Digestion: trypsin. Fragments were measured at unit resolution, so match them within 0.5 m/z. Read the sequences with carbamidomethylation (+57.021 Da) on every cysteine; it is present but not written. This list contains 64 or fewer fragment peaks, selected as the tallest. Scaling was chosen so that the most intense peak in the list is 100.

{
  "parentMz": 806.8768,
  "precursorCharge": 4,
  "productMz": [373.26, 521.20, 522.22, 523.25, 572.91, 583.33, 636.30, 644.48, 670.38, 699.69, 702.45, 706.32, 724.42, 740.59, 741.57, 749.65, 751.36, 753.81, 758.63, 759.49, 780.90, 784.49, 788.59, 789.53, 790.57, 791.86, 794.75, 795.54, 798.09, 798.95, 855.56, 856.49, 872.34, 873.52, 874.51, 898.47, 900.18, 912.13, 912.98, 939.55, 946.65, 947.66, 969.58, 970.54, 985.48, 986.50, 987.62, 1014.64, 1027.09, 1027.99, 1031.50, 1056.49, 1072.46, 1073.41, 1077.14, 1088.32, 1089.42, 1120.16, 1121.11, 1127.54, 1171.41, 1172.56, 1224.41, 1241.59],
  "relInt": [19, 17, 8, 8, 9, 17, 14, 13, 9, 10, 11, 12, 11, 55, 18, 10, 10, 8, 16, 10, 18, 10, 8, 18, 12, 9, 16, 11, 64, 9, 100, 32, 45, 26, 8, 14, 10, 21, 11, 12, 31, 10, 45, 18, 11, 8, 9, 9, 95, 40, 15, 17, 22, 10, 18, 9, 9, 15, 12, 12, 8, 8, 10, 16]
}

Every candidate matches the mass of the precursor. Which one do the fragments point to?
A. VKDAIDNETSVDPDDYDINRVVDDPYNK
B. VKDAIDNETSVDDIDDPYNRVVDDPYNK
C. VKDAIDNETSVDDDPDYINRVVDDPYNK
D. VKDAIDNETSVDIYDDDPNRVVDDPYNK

Which one? B, VKDAIDNETSVDDIDDPYNRVVDDPYNK. Tally of matched b and y ions: 15 for A, 19 for B, 15 for C and 14 for D.

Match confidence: 99%
Assigned peaks:
mz,ion
521.20,y4
522.22,y4 13C
636.30,y5
644.48,b12++
740.59,y12++
751.36,y6
758.63,b14++
780.90,y20+++
798.09,y13++
855.56,y14++
912.13,y15++
969.58,y16++
1027.09,y17++
1056.49,b10-NH3
1120.16,y19++